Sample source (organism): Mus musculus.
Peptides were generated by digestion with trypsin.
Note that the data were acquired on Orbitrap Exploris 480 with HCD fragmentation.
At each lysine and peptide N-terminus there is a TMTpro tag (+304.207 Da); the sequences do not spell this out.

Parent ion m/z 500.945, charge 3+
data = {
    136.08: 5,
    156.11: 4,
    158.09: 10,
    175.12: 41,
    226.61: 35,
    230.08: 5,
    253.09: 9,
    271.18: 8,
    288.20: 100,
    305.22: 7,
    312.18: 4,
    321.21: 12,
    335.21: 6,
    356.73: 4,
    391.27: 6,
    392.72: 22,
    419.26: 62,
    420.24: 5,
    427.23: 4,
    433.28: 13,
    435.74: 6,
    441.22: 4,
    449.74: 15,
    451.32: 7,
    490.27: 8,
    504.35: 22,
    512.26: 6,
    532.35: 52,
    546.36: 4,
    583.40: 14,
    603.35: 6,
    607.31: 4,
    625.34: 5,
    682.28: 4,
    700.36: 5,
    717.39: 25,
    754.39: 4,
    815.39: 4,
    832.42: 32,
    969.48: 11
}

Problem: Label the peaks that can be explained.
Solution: 175.12 is y1, 288.20 is y2, 490.27 is y4, 603.35 is y5, 717.39 is y6, 832.42 is y7, 969.48 is y8, 419.26 is b1, 532.35 is b2, 335.21 is b3 2+, 392.72 is b4 2+, 449.74 is b5 2+, 607.31 is b8 2+, 158.09 is y1-NH3, 271.18 is y2-NH3, 700.36 is y6-NH3, 815.39 is y7-NH3, 441.22 is b5-NH3 2+, 391.27 is a1, 504.35 is a2, 230.08 is internal-DN, 253.09 is internal-HD, 305.22 is whole tag

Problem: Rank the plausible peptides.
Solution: NLHDNLSDLR
Chance of being right: 0.99
Other contenders: none

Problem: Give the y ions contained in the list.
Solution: y1, y2, y4, y5, y6, y7 and y8.

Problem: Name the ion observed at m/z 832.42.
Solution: mz=832.42; ion=y7; description=the last 7 residues (DNLSDLR), charge 1+